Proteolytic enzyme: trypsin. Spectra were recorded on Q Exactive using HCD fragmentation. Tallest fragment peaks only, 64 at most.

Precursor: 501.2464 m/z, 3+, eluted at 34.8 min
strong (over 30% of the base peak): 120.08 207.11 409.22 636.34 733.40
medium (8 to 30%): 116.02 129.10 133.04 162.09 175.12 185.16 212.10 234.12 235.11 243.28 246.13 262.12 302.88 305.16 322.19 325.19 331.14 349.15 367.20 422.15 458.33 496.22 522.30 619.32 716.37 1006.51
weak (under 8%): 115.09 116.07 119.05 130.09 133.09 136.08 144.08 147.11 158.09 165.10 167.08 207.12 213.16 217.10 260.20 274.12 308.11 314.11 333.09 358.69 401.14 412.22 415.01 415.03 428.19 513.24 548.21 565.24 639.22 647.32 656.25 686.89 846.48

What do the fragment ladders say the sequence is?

From precursor m/z 501.2464 and charge 3+, the neutral mass comes to 1500.717 Da.

y series, reading in from the C-terminus, initial value water plus a proton (19.018):
y1 175.12: +156.10 = R
y2 322.19: +147.07 = F
y3 409.22: +87.03 = S
y4 522.30: +113.08 = L/I
y5 636.34: +114.04 = N
y6 733.40: +97.06 = P
y7 846.48: +113.08 = L/I
y8 1006.51: +160.03 = C(+57.02)
From the last y ion up to MH+: 495.21 = a stretch that the mass alone does not identify

Starting from a proton (1.007), the b series reads from the N-terminus:
b2 235.11: +234.10 = perhaps A + Y, or F + S, or H + P (order unknown)
b3 349.15: +114.04 = N
b4 496.22: +147.07 = F
b5 656.25: +160.03 = C(+57.02)

The steps fix {234.10}NFC(cam)LPNLSFR, where a mass stands for residues that they leave open. Read L as L or I.

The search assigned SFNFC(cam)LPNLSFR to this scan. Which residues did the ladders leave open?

SF weighs 234.100, for the gap of 234.10.
The peptide's calculated mass is 1500.718 Da.

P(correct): 0.99
Ion assignments:
mz,ion
175.12,y1
322.19,y2
409.22,y3
522.30,y4
636.34,y5
733.40,y6
367.20,y6^2+
846.48,y7
1006.51,y8
235.11,b2
349.15,b3
496.22,b4
656.25,b5
158.09,y1-NH3
305.16,y2-NH3
619.32,y5-NH3
716.37,y6-NH3
358.69,y6-NH3^2+
217.10,b2-H2O
331.14,b3-H2O
639.22,b5-NH3
207.11,a2
212.10,int. PN
234.12,int. FN-CO
246.13,int. C(cam)L-CO
262.12,int. FN
274.12,int. C(cam)L
308.11,int. FC(cam)
325.19,int. LPN
412.22,int. PNLS
422.15,int. NFC(cam)
120.08,immonium F
133.04,immonium C(cam)